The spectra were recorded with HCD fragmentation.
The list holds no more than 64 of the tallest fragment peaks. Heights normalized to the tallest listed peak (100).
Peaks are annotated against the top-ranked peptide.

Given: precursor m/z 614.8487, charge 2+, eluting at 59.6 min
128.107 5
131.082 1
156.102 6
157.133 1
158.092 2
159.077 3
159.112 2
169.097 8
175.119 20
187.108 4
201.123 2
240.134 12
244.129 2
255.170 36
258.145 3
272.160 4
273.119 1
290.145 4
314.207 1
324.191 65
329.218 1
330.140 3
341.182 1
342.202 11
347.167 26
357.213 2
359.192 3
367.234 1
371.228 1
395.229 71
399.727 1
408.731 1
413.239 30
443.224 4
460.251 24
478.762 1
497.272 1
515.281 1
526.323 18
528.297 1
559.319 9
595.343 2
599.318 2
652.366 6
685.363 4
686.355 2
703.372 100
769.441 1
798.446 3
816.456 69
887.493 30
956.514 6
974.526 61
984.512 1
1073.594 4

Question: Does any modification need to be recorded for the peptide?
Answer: Yes, the peptide is modified: acetylation on the N-terminus.

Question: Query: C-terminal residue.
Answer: It is arginine (R).

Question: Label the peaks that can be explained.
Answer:
ion	m/z
y1	175.119
y2	290.145
y3	347.167
y4	460.251
y5	559.319
y7	703.372
y8	816.456
y8++	408.731
y9	887.493
y10	974.526
y11	1073.594
b1	156.102
b2	255.170
b3	342.202
b4	413.239
b5	526.323
b8	769.441
y1-NH3	158.092
y2-NH3	273.119
y3-NH3	330.140
y4-NH3	443.224
y6-NH3	599.318
y7-H2O	685.363
y8-H2O	798.446
y8-H2O++	399.727
y10-H2O	956.514
y10-H2O++	478.762
y11-H2O++	528.297
b3-H2O	324.191
b4-H2O	395.229
b6-H2O	595.343
b7-H2O	652.366
a1	128.107
a3	314.207
int(SA-CO)	131.082
int(SA)	159.077
int(VS-CO)	159.112
int(VS-H2O)	169.097
int(VS)	187.108
int(LS)	201.123
int(VSA-H2O)	240.134
int(SGV)	244.129
int(VSA)	258.145
int(SAL)	272.160
int(LSGV)	357.213
int(SALS)	359.192
int(VSAL)	371.228

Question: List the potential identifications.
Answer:
1. (ac)-LVSALSGVLGDR: confident

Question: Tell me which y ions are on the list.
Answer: y1, y2, y3, y4, y5, y7, y8, y9, y10 and y11.

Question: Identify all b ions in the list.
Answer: b1, b2, b3, b4, b5 and b8.